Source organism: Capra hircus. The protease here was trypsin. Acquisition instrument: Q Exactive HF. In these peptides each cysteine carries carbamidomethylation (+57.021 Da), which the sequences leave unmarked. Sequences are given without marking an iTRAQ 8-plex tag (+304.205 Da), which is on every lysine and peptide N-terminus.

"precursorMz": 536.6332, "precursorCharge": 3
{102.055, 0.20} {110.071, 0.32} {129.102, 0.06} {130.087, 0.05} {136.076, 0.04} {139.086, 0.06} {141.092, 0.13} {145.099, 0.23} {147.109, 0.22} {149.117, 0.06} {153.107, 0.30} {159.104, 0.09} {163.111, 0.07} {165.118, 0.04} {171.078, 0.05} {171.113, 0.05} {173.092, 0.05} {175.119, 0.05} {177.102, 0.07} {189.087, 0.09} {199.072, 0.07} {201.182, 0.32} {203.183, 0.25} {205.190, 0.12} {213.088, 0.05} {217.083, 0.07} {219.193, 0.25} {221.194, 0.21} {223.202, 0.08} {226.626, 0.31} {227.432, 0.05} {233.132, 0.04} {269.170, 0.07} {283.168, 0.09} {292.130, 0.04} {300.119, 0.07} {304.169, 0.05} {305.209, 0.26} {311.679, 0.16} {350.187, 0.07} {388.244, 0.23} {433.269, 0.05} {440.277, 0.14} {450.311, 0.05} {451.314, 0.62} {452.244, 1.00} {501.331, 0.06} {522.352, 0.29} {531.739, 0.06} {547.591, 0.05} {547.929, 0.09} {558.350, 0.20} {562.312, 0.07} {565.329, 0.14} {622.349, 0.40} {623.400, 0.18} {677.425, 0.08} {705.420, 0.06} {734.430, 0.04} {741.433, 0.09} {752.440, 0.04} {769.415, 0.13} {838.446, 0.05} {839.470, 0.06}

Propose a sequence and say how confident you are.
M[+15.9949]IGFSETAK
Probability correct: 0.99
Other possibilities: none close

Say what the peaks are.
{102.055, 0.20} [imm. E] {110.071, 0.32} [n/a] {129.102, 0.06} [n/a] {130.087, 0.05} [n/a] {136.076, 0.04} [n/a] {139.086, 0.06} [n/a] {141.092, 0.13} [n/a] {145.099, 0.23} [n/a] {147.109, 0.22} [n/a] {149.117, 0.06} [n/a] {153.107, 0.30} [n/a] {159.104, 0.09} [n/a] {163.111, 0.07} [n/a] {165.118, 0.04} [n/a] {171.078, 0.05} [n/a] {171.113, 0.05} [n/a] {173.092, 0.05} [n/a] {175.119, 0.05} [n/a] {177.102, 0.07} [n/a] {189.087, 0.09} [n/a] {199.072, 0.07} [n/a] {201.182, 0.32} [n/a] {203.183, 0.25} [n/a] {205.190, 0.12} [n/a] {213.088, 0.05} [n/a] {217.083, 0.07} [n/a] {219.193, 0.25} [n/a] {221.194, 0.21} [n/a] {223.202, 0.08} [n/a] {226.626, 0.31} [n/a] {227.432, 0.05} [n/a] {233.132, 0.04} [n/a] {269.170, 0.07} [n/a] {283.168, 0.09} [n/a] {292.130, 0.04} [n/a] {300.119, 0.07} [n/a] {304.169, 0.05} [n/a] {305.209, 0.26} [intact tag] {311.679, 0.16} [n/a] {350.187, 0.07} [n/a] {388.244, 0.23} [n/a] {433.269, 0.05} [n/a] {440.277, 0.14} [n/a] {450.311, 0.05} [n/a] {451.314, 0.62} [y1] {452.244, 1.00} [b1] {501.331, 0.06} [b2-CH4SO] {522.352, 0.29} [y2] {531.739, 0.06} [n/a] {547.591, 0.05} [n/a] {547.929, 0.09} [n/a] {558.350, 0.20} [b3-CH4SO] {562.312, 0.07} [n/a] {565.329, 0.14} [b2] {622.349, 0.40} [b3] {623.400, 0.18} [y3] {677.425, 0.08} [n/a] {705.420, 0.06} [b4-CH4SO] {734.430, 0.04} [y4-H2O] {741.433, 0.09} [n/a] {752.440, 0.04} [y4] {769.415, 0.13} [b4] {838.446, 0.05} [n/a] {839.470, 0.06} [y5]

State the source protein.
Vesicle-fusing ATPase (A0A8C2R096), residues 573 to 581; number of other genes with the same peptide: 2.

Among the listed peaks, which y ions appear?
y1, y2, y3, y4 and y5.

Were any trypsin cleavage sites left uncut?
No missed cleavages.

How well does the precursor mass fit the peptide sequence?
Theory gives m/z 536.6356; the error is then -4.5 ppm.